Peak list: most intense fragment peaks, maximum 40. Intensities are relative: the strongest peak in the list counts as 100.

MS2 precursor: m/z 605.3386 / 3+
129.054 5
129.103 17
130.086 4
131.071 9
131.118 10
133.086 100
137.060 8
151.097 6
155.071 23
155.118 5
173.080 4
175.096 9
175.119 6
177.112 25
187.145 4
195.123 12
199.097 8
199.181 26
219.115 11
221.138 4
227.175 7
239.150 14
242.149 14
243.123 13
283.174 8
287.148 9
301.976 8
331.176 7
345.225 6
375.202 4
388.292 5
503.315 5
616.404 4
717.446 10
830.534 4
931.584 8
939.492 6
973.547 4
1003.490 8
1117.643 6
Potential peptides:
#1 IQVGANDGQTITIDLKK | probable
Elemental formula: C78H136N22O27 | Monoisotopic mass: 1812.9945 Da | Explained intensity: 16% | Bond coverage: 7 of 16 | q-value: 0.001 | Order not fixed by the main ion series: I1-Q2, V3-Q9, L15-K17
Peaks accounted for: [(388.292, "y3"), (503.315, "y4"), (616.404, "y5"), (717.446, "y6"), (830.534, "y7"), (931.584, "y8"), (242.149, "b2"), (129.103, "y1-H2O"), (130.086, "y1-NH3")]

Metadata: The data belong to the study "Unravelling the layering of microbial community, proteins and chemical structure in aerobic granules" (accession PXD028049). Conditions of this sample: organism: microbial community (aerobic granular sludge); extract: cation exchange resin layer extraction, protein. Proteins were subjected to digestion with trypsin. Spectrometer: Q Exactive HF.